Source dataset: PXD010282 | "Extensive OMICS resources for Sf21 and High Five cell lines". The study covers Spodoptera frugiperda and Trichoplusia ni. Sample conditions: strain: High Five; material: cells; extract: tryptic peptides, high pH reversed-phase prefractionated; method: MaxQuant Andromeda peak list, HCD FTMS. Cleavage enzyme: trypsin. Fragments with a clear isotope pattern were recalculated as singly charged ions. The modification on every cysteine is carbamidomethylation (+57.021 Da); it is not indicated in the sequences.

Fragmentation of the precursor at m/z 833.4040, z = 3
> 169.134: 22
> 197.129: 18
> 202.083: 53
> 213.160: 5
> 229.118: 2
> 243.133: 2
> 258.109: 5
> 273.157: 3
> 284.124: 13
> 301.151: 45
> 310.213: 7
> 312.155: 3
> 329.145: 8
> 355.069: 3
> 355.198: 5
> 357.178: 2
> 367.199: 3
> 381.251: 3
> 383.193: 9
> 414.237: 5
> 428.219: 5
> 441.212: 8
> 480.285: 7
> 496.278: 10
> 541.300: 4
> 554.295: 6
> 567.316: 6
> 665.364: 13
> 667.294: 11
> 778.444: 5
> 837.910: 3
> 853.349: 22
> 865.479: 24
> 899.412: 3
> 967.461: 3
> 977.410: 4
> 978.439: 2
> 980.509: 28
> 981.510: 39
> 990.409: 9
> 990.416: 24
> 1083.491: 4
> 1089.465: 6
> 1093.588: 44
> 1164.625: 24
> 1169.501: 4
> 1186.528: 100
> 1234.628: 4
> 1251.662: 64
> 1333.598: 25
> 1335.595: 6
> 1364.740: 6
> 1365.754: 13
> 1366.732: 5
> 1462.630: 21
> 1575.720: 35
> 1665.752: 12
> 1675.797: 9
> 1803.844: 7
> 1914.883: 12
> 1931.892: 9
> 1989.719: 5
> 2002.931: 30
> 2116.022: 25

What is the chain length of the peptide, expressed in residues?
Length: 22 residues.

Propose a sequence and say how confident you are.
- ADPVLAQEVLEFPVHSQSECSR (0.99)

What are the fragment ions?
853.349 [y7], 990.409 [y8], 1089.465 [y9], 1186.528 [y10], 1333.598 [y11], 667.294 [y11 2+], 1462.630 [y12], 1575.720 [y13], 837.910 [y14 2+], 1803.844 [y15], 1931.892 [y16], 2002.931 [y17], 2116.022 [y18], 284.124 [b3], 383.193 [b4], 496.278 [b5], 567.316 [b6], 1169.501 [y10-NH3], 1914.883 [y16-NH3], 355.198 [a4], 310.213 [internal-PVL], 312.155 [internal-DPV], 329.145 [internal-AQE], 357.178 [internal-QEV], 381.251 [internal-PVLA]

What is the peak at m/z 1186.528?
Identity of m/z 1186.528: y10 - the last 10 residues (PVHSQSECSR), charge 1+.

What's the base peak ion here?
Peak at m/z 1186.528, assigned y10: the last 10 residues (PVHSQSECSR), charge 1+.

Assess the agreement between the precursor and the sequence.
Theoretical m/z = 833.4042, thus error = -0.2 ppm.

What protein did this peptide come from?
type I protein arginine methyltransferase (LOC118277099, A0A2H1V0N7, Spodoptera frugiperda), residues 45 to 66; number of other genes with the same peptide: 1.